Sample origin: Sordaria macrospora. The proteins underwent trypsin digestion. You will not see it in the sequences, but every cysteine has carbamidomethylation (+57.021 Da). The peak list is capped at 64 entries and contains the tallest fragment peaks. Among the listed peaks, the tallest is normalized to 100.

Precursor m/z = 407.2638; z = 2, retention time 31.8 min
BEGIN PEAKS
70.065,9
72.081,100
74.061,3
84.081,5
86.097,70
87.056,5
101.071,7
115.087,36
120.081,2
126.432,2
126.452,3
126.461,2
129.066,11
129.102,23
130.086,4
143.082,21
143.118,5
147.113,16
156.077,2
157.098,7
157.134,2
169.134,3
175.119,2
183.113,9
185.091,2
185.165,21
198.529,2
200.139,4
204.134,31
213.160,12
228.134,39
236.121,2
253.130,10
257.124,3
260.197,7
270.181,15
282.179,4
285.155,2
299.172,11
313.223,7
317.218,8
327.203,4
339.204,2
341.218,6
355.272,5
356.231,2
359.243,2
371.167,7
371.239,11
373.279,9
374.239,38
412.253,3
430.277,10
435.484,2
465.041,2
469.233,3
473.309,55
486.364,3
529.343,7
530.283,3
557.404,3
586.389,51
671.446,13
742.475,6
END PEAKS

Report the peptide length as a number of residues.
It contains 9 residues.

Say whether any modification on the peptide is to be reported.
No modification to report.

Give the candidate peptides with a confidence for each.
AGVIVGIGK
ID confidence: near certain, 99%
Next best: none

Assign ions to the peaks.
72.081 imm(V), 84.081 imm(K-NH3), 86.097 imm(L/I), 101.071 a2, 129.066 b2, 129.102 y1-H2O, 130.086 y1-NH3, 147.113 y1, 157.098 internal GV, 185.165 internal VI-CO, 200.139 a3, 204.134 y2, 213.160 internal VI, 228.134 b3, 270.181 internal GVI, 313.223 a4, 317.218 y3, 327.203 internal VGIG, 341.218 b4, 356.231 y4-H2O, 374.239 y4, 473.309 y5, 586.389 y6, 742.475 y8

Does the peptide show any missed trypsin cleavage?
It has none.

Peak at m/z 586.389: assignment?
At m/z 586.389 the ion is y6, which denotes the last 6 residues (IVGIGK), charge 1+.

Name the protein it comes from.
Urease (SMACR_02858, A0A8S8ZTU4), residues 362 to 370.